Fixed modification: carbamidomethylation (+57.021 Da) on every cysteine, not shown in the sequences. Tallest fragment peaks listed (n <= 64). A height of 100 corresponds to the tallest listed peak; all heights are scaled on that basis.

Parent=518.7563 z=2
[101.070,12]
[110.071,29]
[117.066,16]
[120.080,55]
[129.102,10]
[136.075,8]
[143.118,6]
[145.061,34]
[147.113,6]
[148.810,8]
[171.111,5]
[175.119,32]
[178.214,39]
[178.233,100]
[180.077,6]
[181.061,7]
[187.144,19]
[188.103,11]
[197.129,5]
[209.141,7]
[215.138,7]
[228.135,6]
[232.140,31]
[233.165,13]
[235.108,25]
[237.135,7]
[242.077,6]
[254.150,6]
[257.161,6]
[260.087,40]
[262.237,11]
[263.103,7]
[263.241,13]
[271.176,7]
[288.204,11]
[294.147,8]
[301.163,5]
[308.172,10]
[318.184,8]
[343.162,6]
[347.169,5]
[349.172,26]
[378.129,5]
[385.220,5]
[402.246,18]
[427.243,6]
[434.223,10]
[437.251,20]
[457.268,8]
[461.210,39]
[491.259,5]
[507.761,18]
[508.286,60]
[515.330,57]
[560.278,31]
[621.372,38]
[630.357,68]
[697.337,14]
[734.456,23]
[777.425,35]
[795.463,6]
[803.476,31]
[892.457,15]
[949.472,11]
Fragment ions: 175.119 [y1 +R]; 288.204 [y2 +I]; 402.246 [y3 +N]; 515.330 [y4 +L]; 630.357 [y5 +D]; 777.425 [y6 +F]; 892.457 [y7 +D]; 949.472 [y8 +G]; 145.061 [b2 +SG]; 260.087 [b3 +D]; 271.176 [y2-NH3]; 385.220 [y3-NH3]; 242.077 [b3-H2O]; 117.066 [a2]; 343.162 [DLN internal]; 378.129 [DFD internal]; 120.080 [F immonium]
Sequence: SGDFDLNIR
P(correct): 99%
Modifications: none; Formula: C44H69N13O16; Theoretical neutral mass: 1035.4985 Da; Precursor mass error: -0.5 ppm; Measured neutral mass: 1035.498 Da; Order not fixed by the main ion series: none

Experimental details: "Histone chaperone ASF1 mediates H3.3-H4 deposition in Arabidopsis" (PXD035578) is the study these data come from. Sampled organism(s): Arabidopsis thaliana. Recorded for this sample: strain: Col-0; method: IP-MS, 140 min gradient, Orbitrap. Enzyme: trypsin. MS/MS fragmentation: HCD.